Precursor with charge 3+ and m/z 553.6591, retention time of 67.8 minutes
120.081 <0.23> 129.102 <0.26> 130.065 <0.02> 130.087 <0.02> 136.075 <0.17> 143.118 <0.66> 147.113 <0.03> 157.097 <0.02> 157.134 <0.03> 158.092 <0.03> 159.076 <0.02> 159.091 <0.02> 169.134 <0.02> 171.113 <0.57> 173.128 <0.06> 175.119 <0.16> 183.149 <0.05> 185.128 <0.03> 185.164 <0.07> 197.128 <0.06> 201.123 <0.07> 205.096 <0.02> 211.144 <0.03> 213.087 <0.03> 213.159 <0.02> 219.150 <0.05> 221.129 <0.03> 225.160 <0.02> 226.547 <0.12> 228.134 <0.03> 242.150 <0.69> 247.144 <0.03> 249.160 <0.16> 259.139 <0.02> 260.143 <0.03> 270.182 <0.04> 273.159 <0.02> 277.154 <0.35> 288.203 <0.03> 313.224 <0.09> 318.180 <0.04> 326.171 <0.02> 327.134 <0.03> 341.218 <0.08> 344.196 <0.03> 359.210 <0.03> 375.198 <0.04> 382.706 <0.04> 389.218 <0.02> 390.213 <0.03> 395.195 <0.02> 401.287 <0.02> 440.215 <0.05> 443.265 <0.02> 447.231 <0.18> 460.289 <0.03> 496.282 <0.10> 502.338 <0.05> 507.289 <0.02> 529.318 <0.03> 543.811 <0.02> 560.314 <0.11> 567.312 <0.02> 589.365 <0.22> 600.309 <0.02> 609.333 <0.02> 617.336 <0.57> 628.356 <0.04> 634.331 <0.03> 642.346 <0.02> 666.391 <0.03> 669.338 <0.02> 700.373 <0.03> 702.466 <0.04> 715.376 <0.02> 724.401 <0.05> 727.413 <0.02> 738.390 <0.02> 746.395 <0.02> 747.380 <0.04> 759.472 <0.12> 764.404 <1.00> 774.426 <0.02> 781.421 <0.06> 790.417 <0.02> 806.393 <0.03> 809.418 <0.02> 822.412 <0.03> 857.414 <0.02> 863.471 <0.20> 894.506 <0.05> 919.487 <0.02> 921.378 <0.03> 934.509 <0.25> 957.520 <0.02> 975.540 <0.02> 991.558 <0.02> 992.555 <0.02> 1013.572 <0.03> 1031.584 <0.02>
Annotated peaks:
ion	m/z
y1	175.119
y2	288.203
y3	401.287
y4	502.338
y5	589.365
y7	759.472
y11	1031.584
b2	260.143
b3	359.210
b5	529.318
b11	957.520
y1-17	158.092
y11-18	1013.572
y11-18^2	507.289
b4-17^2	221.129
Top candidate: MKVVAVGGGTGLSTLLR - very likely
Mods: none
Formula: C72H131N21O21S
Calculated monoisotopic mass: 1657.9549 Da
Mass error: +0.3 ppm
Intensity explained: 10%
Protein: Putative gluconeogenesis factor (Ferpe_1471, H9UDE7)
Location: 1-17
Species: Fervidobacterium pennivorans
Observed mass: 1657.955 Da
Probably co-isolated: GIAVFGLGNTR (2+, m/z 552.81): b2 171.113, b3 242.150, b4 341.218, y3 390.213, y4 447.231, y5 560.314, y6 617.336, y7 764.404, y8 863.471, y9 934.509

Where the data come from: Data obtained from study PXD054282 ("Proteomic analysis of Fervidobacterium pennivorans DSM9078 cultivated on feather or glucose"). Species: Fervidobacterium pennivorans DSM 9078. Sample conditions: strain: DSM 9078; genome: CP003260. The proteins had been digested by trypsin. Instrument for these spectra: Orbitrap Exploris 480.